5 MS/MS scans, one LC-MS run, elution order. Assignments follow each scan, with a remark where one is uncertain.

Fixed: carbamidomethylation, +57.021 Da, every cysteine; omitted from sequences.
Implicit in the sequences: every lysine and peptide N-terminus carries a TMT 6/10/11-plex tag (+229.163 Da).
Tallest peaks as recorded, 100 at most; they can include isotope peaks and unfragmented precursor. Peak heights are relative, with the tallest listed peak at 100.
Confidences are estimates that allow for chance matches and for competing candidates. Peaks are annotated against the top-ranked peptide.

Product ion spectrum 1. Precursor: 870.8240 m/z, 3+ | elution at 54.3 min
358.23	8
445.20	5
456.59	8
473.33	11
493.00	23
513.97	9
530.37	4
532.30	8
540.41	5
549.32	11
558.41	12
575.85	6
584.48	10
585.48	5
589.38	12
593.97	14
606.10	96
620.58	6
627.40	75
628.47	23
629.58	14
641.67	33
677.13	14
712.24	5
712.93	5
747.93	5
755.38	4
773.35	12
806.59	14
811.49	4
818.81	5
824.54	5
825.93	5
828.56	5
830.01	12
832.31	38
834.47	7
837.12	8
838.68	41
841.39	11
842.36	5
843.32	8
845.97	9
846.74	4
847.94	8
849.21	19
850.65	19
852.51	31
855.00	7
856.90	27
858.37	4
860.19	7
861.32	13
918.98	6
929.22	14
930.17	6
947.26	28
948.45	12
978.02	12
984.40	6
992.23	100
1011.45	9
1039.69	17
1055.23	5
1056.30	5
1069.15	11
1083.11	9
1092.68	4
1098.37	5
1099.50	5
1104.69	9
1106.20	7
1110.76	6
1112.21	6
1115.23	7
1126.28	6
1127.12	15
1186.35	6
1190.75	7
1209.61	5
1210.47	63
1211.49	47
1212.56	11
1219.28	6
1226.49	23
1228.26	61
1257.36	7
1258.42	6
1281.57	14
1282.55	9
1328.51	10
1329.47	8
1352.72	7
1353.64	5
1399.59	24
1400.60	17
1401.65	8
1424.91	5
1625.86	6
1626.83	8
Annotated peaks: 473.33 [y2], 530.37 [y3], 627.40 [y4], 984.40 [y5], 1210.47 [y7], 606.10 [y7++], 1281.57 [y8], 1352.72 [y9], 712.24 [y10++], 747.93 [y11++], 832.31 [y13++], 918.98 [y15++], 1011.45 [y17++], 1039.69 [y18++], 1083.11 [y19++], 1127.12 [y20++], 445.20 [b2], 532.30 [b3], 589.38 [b4], 773.35 [b6], 860.19 [b7], 947.26 [b8], 1115.23 [b10], 558.41 [b10++], 1186.35 [b11], 593.97 [b11++], 1257.36 [b12], 1328.51 [b13], 1399.59 [b14], 992.23 [b17++], 1069.15 [b19++], 843.32 [b7-NH3], 929.22 [b8-H2O], 493.00 [y5++ or y11-H2O+++], 641.67 [y8++ or y16+++], 628.47 [y4 M+1], 948.45 [b8 M+1], 1211.49 [y7 M+1], 1258.42 [b12 M+1], 1282.55 [y8 M+1], 1329.47 [b13 M+1], 1353.64 [y9 M+1], 1400.60 [b14 M+1]
Candidate: QSSGPSSSPAAAAAPEKPGPK via the M+1 peak
P(correct): 99%
Formula: C105[13C]12H192N27[15N]3O36

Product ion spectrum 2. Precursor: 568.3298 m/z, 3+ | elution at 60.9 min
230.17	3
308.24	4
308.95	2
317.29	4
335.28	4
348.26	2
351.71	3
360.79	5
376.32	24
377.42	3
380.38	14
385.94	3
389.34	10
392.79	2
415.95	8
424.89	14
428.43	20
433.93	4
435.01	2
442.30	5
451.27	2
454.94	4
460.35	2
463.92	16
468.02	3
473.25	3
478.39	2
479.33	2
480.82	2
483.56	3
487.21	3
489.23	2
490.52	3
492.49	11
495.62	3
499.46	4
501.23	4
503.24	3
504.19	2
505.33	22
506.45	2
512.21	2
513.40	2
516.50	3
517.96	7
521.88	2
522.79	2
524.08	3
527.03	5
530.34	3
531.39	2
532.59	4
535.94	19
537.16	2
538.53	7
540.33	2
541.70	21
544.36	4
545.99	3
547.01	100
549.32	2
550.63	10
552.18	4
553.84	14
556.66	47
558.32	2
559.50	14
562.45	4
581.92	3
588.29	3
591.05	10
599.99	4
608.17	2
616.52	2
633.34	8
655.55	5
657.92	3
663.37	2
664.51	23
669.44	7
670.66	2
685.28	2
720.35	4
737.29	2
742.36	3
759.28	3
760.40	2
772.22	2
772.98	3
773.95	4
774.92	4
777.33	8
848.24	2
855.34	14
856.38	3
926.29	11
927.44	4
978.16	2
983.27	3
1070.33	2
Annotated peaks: 376.32 [y1], 505.33 [y2], 633.34 [y3], 720.35 [y4], 777.33 [y5], 389.34 [y5++], 424.89 [y6++], 442.30 [b2], 669.44 [b4], 855.34 [b6], 428.43 [b6++], 926.29 [b7], 463.92 [b7++], 492.49 [b8++], 535.94 [b9++], 664.51 [b11++], 415.95 [y6-H2O++], 591.05 [b10-H2O++], 513.40 [a3], 377.42 [y1 M+1], 506.45 [y2 M+1], 856.38 [b6 M+1], 927.44 [b7 M+1]
Candidate: VLVQN(deam)AAGSQEK
P(correct): 98%
Formula: C68[13C]8H129N17[15N]2O24
Precursor mass error: +0.5 ppm

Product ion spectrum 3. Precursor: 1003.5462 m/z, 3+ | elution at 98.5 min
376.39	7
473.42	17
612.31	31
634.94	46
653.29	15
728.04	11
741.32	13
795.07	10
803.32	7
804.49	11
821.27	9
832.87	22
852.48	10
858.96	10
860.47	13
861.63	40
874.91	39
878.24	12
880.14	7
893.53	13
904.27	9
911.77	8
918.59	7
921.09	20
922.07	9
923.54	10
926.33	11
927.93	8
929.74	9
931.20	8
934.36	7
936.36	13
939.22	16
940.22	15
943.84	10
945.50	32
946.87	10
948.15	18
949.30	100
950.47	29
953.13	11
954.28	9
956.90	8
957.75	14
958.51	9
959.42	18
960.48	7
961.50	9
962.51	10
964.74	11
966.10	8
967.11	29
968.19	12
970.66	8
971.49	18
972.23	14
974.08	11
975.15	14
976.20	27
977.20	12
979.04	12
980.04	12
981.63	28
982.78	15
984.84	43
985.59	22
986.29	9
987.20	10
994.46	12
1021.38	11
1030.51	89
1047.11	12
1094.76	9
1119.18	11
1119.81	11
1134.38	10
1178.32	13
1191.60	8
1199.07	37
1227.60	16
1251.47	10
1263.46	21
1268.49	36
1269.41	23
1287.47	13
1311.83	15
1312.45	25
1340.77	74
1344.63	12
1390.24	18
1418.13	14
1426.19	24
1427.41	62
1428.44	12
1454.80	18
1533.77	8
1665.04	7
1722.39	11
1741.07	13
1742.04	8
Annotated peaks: 612.31 [y6], 741.32 [y7], 1268.49 [y10], 634.94 [y10++], 1454.80 [y12], 1665.04 [y14], 832.87 [y14++], 861.63 [y15++], 945.50 [y17++], 974.08 [y18++], 1030.51 [y19++], 1094.76 [y21++], 1178.32 [y23++], 1263.46 [y25++], 1312.45 [y26++], 874.91 [y26+++], 1340.77 [y27++], 653.29 [b5], 821.27 [b7], 878.24 [b8], 949.30 [b9], 1287.47 [b13], 1344.63 [b14], 1134.38 [b21++], 1199.07 [b22++], 1227.60 [b23++], 1251.47 [y10-NH3], 803.32 [b7-H2O], 918.59 [b19-H2O++], 950.47 [b9 M+1], 1269.41 [y10 M+1]
Candidate: VGPP(ox)GPAGAP(ox)GPAGPLGEP(ox)GKEGPP(ox)GLR
P(correct): 65%
Other candidates: something else (35%)

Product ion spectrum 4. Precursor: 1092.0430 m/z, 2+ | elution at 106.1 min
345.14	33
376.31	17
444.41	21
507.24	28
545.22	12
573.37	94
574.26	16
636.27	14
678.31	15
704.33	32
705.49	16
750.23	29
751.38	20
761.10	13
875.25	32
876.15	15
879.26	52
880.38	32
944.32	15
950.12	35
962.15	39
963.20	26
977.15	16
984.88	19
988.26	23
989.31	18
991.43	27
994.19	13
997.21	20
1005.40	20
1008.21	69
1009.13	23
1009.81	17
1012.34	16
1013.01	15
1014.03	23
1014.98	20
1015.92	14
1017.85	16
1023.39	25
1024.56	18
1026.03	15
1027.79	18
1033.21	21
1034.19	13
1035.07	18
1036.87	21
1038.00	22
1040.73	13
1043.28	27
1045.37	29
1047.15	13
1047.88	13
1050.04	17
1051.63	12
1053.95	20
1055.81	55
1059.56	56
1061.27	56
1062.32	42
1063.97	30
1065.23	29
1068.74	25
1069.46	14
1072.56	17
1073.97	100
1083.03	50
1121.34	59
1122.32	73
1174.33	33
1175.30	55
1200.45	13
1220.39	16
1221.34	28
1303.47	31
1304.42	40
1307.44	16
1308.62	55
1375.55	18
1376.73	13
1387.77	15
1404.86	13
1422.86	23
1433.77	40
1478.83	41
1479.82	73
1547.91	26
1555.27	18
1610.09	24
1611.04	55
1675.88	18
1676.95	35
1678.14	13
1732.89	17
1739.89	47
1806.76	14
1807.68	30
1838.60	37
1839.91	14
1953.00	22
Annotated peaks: 376.31 [y1], 507.24 [y2], 636.27 [y3], 750.23 [y4], 879.26 [y5], 1008.21 [y6], 1121.34 [y7], 1220.39 [y8], 1307.44 [y9], 1478.83 [y11], 345.14 [b1], 704.33 [b4], 761.10 [b5], 875.25 [b6], 962.15 [b7], 1061.27 [b8], 1174.33 [b9], 1303.47 [b10], 1806.76 [b14], 944.32 [b7-H2O], 1043.28 [b8-H2O], 545.22 [a3], 705.49 [b4 M+1], 876.15 [b6 M+1], 880.38 [y5 M+1], 963.20 [b7 M+1], 1009.13 [y6 M+1], 1062.32 [b8 M+1]
Candidate: DVEMGNSVIEENEMK via the M+1 peak
P(correct): 90%
Other candidates: DVEMGN(deam)SVIEENEMK (5%)
A deamidated peptide is hard to tell from a heavier isotope of the unmodified one.
Formula: C85[13C]8H154N20[15N]2O33S2

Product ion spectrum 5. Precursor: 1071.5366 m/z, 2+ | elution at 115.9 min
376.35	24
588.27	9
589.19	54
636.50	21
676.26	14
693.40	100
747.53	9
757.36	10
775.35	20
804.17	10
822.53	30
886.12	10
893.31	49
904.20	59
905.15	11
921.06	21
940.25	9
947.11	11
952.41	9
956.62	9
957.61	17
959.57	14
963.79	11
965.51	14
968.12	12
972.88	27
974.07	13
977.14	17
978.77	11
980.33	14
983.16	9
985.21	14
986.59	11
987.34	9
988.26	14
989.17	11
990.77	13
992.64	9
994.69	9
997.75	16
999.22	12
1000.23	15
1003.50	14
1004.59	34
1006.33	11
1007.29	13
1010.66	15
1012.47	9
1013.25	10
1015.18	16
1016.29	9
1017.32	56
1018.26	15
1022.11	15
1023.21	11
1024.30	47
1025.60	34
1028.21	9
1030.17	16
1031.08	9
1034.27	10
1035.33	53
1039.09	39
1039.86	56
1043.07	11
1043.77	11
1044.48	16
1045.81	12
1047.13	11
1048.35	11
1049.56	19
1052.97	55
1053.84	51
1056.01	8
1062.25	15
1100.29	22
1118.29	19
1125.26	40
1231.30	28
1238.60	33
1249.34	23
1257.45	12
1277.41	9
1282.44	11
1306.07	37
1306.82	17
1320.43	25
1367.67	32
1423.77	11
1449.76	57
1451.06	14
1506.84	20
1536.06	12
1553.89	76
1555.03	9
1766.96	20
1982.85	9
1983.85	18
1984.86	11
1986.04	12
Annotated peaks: 376.35 [y1], 636.50 [y3], 693.40 [y4], 822.53 [y5], 893.31 [y6], 1024.30 [y7], 1125.26 [y8], 1238.60 [y9], 1367.67 [y10], 1553.89 [y12], 589.19 [b3], 676.26 [b4], 775.35 [b5], 904.20 [b6], 1017.32 [b7], 1118.29 [b8], 1249.34 [b9], 1320.43 [b10], 1449.76 [b11], 757.36 [b5-H2O], 905.15 [b6 M+1], 1018.26 [b7 M+1], 1555.03 [y12 M+1]
Candidate: DEN(deam)SVELTMAEGPYK
P(correct): 95%
Formula: C87[13C]8H150N18[15N]2O33S
Precursor mass error: -0.8 ppm

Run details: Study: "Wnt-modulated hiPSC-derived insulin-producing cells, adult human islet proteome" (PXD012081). This one is from Homo sapiens. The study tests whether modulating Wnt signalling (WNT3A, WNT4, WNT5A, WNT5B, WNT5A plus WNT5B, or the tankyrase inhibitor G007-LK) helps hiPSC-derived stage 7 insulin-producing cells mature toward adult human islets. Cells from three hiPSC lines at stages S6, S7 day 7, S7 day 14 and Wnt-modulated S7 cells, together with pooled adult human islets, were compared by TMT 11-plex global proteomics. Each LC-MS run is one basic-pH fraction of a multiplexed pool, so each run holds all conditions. Sample conditions: run type: fraction series; material: hiPSC-derived pancreatic endocrine cells and adult pancreatic islets (mixed in TMT pool); extract: basic pH reversed-phase peptide fraction. The enzyme used for digestion was trypsin. The measurements used Orbitrap Fusion as the mass spectrometer and CID for fragmentation. Low-resolution MS/MS; allow 0.5 m/z on fragment masses.